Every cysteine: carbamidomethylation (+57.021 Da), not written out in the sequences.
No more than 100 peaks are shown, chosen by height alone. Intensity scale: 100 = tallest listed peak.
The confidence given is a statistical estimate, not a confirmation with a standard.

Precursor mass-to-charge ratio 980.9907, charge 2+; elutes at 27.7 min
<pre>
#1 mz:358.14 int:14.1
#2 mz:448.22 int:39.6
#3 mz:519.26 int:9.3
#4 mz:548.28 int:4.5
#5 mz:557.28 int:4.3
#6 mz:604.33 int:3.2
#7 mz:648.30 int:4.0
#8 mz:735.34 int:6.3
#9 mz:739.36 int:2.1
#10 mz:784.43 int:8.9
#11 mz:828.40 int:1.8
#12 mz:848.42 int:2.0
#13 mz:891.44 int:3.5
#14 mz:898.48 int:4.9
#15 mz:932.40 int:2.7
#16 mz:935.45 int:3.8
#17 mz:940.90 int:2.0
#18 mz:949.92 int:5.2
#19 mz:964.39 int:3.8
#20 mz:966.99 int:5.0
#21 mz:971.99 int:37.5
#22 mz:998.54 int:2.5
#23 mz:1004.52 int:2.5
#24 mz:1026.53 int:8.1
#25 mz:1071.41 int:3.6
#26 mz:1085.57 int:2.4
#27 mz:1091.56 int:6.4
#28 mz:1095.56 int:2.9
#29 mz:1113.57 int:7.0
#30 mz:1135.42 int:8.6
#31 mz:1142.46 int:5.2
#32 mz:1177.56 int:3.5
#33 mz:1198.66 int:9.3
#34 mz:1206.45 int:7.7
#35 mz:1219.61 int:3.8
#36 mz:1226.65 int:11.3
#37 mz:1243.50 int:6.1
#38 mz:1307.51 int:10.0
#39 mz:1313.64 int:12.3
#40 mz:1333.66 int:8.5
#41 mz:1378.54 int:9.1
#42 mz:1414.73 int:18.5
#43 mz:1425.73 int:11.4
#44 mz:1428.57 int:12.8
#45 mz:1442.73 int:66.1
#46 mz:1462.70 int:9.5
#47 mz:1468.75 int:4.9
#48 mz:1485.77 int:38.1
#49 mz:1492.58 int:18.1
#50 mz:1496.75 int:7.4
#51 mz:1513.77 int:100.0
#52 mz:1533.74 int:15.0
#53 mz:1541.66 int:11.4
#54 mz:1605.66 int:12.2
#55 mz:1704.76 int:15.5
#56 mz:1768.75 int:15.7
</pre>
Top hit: RVSAGLAENQSLSEAWS[Formyl]K
How sure: 0.25
Not ruled out: RVSAGLAENQSLSEAWSK[Formyl] [0.10]; anything else [0.65]
The fragments leave the site open.
Precursor neutral mass: 1959.967 Da
Ions assigned under the best match: 448.22 -> y3; 519.26 -> y4; 548.28 -> b11-H2O 2+; 557.28 -> b11 2+; 648.30 -> y5; 735.34 -> y6; 784.43 -> b8; 848.42 -> y7; 898.48 -> b9; 935.45 -> y8; 971.99 -> precursor-H2O 2+; 998.54 -> a10; 1026.53 -> b10; 1095.56 -> b11-H2O; 1113.57 -> b11; 1177.56 -> y10; 1198.66 -> a12; 1226.65 -> b12; 1414.73 -> a14; 1442.73 -> b14; 1485.77 -> a15; 1496.75 -> b15-NH3; 1513.77 -> b15

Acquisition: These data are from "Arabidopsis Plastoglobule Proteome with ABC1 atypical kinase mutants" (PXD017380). The sample comes from Arabidopsis thaliana. The digestion used trypsin. Measurements were performed with Q Exactive as the instrument.